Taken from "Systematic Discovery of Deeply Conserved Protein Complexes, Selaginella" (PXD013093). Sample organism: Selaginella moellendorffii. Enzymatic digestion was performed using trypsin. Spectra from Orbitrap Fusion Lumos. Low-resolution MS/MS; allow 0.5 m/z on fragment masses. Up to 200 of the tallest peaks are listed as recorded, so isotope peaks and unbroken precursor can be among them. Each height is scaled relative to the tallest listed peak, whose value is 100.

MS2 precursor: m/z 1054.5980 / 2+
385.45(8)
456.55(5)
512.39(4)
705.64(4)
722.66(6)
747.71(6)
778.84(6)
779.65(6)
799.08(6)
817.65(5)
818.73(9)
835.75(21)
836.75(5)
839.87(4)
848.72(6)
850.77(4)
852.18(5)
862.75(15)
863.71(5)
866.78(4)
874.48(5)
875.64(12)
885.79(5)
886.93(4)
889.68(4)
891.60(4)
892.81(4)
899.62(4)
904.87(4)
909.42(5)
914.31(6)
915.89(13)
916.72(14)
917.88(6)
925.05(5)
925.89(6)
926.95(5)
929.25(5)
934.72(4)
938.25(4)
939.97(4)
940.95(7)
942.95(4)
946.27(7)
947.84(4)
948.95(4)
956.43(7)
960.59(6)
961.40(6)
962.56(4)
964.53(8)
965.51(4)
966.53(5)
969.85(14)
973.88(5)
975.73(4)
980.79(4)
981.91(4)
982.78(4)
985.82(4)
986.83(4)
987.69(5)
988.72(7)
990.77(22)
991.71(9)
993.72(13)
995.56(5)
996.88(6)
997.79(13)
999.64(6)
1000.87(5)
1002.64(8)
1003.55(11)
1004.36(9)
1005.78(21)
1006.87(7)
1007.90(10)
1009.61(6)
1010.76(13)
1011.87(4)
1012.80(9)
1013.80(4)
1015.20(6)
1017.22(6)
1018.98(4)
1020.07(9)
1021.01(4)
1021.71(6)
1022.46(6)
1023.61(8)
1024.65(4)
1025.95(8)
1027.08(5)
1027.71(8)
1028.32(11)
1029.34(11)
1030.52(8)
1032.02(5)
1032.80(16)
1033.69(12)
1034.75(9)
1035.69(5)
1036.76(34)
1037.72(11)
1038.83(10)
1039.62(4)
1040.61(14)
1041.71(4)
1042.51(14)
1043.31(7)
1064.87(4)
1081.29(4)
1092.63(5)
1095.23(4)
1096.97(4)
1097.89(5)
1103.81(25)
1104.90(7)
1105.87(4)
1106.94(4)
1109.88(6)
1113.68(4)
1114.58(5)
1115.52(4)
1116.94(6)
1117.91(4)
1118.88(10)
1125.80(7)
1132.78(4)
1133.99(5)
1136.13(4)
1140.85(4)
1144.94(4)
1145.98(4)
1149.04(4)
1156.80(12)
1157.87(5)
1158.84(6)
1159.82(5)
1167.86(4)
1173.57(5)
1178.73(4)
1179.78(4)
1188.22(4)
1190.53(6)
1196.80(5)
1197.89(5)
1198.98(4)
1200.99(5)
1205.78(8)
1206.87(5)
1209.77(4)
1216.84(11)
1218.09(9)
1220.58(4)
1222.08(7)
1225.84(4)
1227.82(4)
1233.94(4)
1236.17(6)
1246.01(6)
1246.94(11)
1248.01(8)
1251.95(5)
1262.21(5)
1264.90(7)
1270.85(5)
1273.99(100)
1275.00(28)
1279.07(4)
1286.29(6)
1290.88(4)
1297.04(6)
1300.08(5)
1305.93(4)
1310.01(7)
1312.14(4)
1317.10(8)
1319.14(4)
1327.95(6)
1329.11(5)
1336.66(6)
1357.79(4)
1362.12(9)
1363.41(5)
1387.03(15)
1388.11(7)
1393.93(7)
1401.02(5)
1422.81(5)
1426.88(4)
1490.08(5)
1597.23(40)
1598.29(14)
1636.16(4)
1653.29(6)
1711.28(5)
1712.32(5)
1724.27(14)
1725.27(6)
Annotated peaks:
385.45: y3+ +PIR
456.55: y4+ +A
747.71: y6+ +QY
862.75: y7+ +D
990.77: y8+ +Q
1103.81: y9+ +L
1216.84: y10+ +L
1273.99: y11+ +G
1387.03: y12+ +I
1597.23: y14+ +PL
1711.28: y15+ +N
969.85: y18++ +GGL
722.66: b8+
835.75: b9+ +I
892.81: b10+ +G
1005.78: b11+ +L
1118.88: b12+ +L
1246.94: b13+ +Q
1362.12: b14+ +D
1490.08: b15+ +Q
1653.29: b16+ +Y
1724.27: b17+ +A
705.64: b8-NH3+
817.65: b9-H2O+
818.73: b9-NH3+
875.64: b10-NH3+
1636.16: b16-NH3+
836.75: b9+ 13C
863.71: y7+ 13C
991.71: y8+ 13C
1006.87: b11+ 13C
1104.90: y9+ 13C
1248.01: b13+ 13C
1275.00: y11+ 13C
1388.11: y12+ 13C
1598.29: y14+ 13C
1712.32: y15+ 13C
1725.27: b17+ 13C
Proposed sequence: AVGGLNPLIGLLQDQYAPIR
ID confidence: almost certain
PTMs: none
Formula: C96H158N26O27
Monoisotopic mass: 2107.1790 Da
Mass error: +1.2 ppm
Matched intensity: 34%
Bonds covered: 13 of 19
Species: Selaginella moellendorffii
Order not fixed by the main ion series: A1-V2, G3-L5, P7-L8, P18-R20